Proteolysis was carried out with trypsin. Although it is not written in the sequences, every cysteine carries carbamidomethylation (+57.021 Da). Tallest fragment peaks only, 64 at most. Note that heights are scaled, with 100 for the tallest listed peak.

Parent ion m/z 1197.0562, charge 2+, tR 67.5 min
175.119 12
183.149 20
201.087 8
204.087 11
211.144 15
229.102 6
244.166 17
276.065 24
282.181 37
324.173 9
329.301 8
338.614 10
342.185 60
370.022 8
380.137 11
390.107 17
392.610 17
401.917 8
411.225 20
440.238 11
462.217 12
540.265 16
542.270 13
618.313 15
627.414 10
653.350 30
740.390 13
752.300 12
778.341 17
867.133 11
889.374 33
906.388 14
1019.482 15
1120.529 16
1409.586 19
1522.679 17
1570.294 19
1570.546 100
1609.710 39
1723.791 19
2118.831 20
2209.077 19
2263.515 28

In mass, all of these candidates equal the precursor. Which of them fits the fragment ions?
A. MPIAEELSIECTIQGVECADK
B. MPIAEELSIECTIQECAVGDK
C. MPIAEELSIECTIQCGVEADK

The answer is MPIAEELSIECTIQCGVEADK, option C.

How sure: firm
What each peak is: 229.102 (b2), 282.181 (internal PIA), 324.173 (b3-H2O), 342.185 (b3), 411.225 (internal PIAE), 462.217 (y4), 540.265 (internal PIAEE), 542.270 (b5), 618.313 (y6), 653.350 (internal PIAEEL), 778.341 (y7), 889.374 (y8-NH3), 906.388 (y8), 1019.482 (y9), 1120.529 (y10), 1409.586 (y12), 1522.679 (y13), 1609.710 (y14)